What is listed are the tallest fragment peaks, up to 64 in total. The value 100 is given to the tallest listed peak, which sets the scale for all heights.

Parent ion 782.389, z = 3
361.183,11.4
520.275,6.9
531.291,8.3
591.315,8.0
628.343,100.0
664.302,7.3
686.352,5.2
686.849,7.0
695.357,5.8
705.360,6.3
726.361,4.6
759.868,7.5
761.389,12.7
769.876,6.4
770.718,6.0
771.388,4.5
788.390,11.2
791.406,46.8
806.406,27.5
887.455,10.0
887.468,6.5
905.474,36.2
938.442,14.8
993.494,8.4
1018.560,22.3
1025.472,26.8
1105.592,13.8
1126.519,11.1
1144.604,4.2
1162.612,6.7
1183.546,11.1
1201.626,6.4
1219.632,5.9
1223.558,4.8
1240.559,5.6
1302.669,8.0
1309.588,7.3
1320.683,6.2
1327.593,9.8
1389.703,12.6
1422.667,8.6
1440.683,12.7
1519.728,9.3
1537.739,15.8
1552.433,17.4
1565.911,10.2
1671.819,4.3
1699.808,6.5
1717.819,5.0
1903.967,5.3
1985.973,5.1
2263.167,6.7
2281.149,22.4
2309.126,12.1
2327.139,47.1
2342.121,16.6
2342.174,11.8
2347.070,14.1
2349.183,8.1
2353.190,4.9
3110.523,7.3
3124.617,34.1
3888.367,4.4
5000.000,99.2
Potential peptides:
  KDLYANTVLSGGTSM[Oxidation]YPGIADR	high, 99%
Mods: oxidation on M15 | Molecular formula: C101H161N27O35S | Monoisotopic mass: 2344.1369 Da | Intensity explained: 55% | Measured neutral mass: 2344.145 Da
Matched peaks: y6 628.343; y7 791.406; b8 905.474; b7 806.406; y9 1025.472; b9 1018.560; b15-NH3 1537.739; y8 938.442; b10 1105.592; y14 1440.683; b14-H2O 1389.703; y3 361.183; b7-H2O 788.390; y10 1126.519; y11 1183.546; y13 1327.593; y14-H2O 1422.667; y5 531.291; b5 591.315; b13-H2O 1302.669; y13-H2O 1309.588; y13++ 664.302; b4 520.275; b11 1162.612; b16-H2O 1699.808; b8-H2O 887.468; b12-H2O 1201.626; b6 705.360; b13 1320.683; b12 1219.632; b14-H2O++ 695.357; y12 1240.559; b16 1717.819; b11-H2O 1144.604

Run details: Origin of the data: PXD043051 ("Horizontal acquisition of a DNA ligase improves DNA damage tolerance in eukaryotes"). Organism of origin: Adineta vaga. Digestion was done with trypsin. Data acquired on timsTOF Pro.